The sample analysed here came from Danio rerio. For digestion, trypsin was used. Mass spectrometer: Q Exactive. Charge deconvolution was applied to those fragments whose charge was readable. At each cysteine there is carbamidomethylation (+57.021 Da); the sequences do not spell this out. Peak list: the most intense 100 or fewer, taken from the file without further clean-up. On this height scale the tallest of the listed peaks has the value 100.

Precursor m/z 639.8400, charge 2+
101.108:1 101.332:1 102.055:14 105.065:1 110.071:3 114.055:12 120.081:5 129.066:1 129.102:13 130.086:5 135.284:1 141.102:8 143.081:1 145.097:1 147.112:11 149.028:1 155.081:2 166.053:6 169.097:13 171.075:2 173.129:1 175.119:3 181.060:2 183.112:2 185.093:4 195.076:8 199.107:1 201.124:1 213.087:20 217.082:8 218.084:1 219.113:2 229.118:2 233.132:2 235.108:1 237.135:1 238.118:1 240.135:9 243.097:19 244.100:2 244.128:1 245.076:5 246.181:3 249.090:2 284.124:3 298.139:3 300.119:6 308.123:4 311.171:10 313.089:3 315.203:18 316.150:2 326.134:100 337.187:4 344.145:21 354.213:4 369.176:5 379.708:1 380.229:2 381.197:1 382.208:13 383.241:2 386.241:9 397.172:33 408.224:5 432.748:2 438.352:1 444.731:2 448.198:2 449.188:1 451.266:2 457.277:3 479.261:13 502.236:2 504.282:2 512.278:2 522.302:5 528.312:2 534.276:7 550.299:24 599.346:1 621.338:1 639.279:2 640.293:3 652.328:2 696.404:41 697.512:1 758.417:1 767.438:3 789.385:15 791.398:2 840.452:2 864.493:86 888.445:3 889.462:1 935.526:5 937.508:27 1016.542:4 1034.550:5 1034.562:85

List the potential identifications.
(ac)-AETAPAPAAAAPAK [99%]

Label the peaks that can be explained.
147.112 y1 +K | 315.203 y3 +PA | 386.241 y4 +A | 457.277 y5 +A | 528.312 y6 +A | 599.346 y7 +A | 696.404 y8 +P | 767.438 y9 +A | 864.493 y10 +P | 432.748 y10 2+ | 935.526 y11 +A | 114.055 b1 +(ac)-A | 243.097 b2 +E | 344.145 b3 +T | 129.102 y1-H2O | 130.086 y1-NH3 | 201.124 y2-NH3 | 326.134 b3-H2O | 397.172 b4-H2O | 316.150 a3 | 141.102 internal AP-CO | 143.081 internal AA | 169.097 internal AP | 240.135 internal APA | 311.171 internal APAA | 337.187 internal APAP | 382.208 internal PAAAA | 408.224 internal PAPAA | 479.261 internal PAPAAA | 101.108 K immonium | 102.055 E immonium | 244.100 b2 iso1

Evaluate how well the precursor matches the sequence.
Theory gives m/z 639.8381; the error is then +3.0 ppm.